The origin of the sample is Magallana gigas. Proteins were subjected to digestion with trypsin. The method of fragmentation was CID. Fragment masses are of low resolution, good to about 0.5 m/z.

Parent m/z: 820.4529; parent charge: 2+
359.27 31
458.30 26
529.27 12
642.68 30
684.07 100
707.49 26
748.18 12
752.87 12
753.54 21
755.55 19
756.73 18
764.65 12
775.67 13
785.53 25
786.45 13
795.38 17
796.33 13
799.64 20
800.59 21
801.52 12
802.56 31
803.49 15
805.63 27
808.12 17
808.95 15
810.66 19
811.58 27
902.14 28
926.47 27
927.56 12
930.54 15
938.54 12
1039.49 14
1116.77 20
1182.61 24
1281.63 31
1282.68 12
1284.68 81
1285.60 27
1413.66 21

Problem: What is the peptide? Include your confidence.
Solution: LIEPSDMVLLAVPDK
ID confidence: 0.99

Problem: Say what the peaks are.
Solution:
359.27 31 y3
458.30 26 y4
529.27 12 y5
642.68 30 y6 or y12++
684.07 100 unassigned
707.49 26 y13++
748.18 12 unassigned
752.87 12 unassigned
753.54 21 unassigned
755.55 19 y7
756.73 18 unassigned
764.65 12 unassigned
775.67 13 unassigned
785.53 25 unassigned
786.45 13 unassigned
795.38 17 unassigned
796.33 13 unassigned
799.64 20 unassigned
800.59 21 unassigned
801.52 12 unassigned
802.56 31 unassigned
803.49 15 unassigned
805.63 27 unassigned
808.12 17 unassigned
808.95 15 unassigned
810.66 19 unassigned
811.58 27 precursor-H2O++
902.14 28 unassigned
926.47 27 unassigned
927.56 12 unassigned
930.54 15 unassigned
938.54 12 unassigned
1039.49 14 unassigned
1116.77 20 unassigned
1182.61 24 b11
1281.63 31 b12
1282.68 12 b12 isotope
1284.68 81 y12
1285.60 27 y12 isotope
1413.66 21 y13